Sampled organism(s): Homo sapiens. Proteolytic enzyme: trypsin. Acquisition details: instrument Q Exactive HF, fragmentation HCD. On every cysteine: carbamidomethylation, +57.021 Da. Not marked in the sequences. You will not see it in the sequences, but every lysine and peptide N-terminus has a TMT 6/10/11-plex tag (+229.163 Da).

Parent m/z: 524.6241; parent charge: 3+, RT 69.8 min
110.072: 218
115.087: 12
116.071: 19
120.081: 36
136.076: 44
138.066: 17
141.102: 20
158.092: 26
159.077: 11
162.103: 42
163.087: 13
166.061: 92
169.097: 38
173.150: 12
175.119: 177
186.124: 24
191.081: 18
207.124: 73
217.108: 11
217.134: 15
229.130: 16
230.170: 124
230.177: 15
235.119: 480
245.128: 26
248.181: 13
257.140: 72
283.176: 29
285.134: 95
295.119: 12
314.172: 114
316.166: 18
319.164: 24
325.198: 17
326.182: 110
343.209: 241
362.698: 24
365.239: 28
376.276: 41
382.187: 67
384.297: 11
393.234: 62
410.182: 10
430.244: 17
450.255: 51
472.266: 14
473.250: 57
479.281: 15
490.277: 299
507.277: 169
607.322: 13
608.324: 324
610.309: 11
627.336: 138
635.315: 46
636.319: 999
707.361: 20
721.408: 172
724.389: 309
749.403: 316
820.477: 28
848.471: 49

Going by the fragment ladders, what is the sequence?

For precursor m/z 524.6241 and charge 3+: neutral mass 1570.850 Da.

y series, read from the C-terminus, beginning at water plus a proton (19.018):
y1 175.119: +156.101 = R
y3 343.209: +168.090 = a gap consistent with A + P
y4 490.277: +147.068 = F
y5 627.336: +137.059 = H
y6 724.389: +97.053 = P
MH+ minus the last y ion: 847.47 = a gap, left open

b-ion series, N-terminus onward, starting at 1.007 (a proton):
b1 393.234: +392.227 = Y with the terminal +229.16
b2 450.255: +57.021 = G
b3 507.277: +57.022 = G
b4 636.319: +129.042 = E
b5 749.403: +113.084 = L/I
b6 848.471: +99.068 = V

Sequence with mass gaps: YGGELVPHF<gap 168.090>R. L is written for L/I.

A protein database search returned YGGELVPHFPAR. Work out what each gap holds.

168.090 Da is PA, whose residues add up to 168.090.
Calculated mass 1570.846 Da; observed 1570.850 Da.

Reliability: 0.99
Identified fragments: 110.072 [Imm-H], 120.081 [Imm-F], 136.076 [Imm-Y], 141.102 [int. PA-CO], 158.092 [y1-NH3], 169.097 [int. PA], 175.119 [y1], 207.124 [int. PH-CO], 217.134 [int. FP-CO], 229.130 [y2-NH3], 230.170 [cleaved tag], 235.119 [int. PH], 245.128 [int. FP], 257.140 [int. HF-CO], 285.134 [int. HF], 314.172 [y5 2+], 316.166 [int. FPA], 325.198 [y3-H2O], 326.182 [y3-NH3], 343.209 [y3], 362.698 [y6 2+], 365.239 [a1], 382.187 [int. PHF], 393.234 [b1], 450.255 [b2], 472.266 [y4-H2O], 473.250 [y4-NH3], 479.281 [a3], 490.277 [y4], 507.277 [b3], 608.324 [a4], 610.309 [y5-NH3], 627.336 [y5], 636.319 [b4], 707.361 [y6-NH3], 721.408 [a5], 724.389 [y6], 749.403 [b5], 820.477 [a6], 848.471 [b6]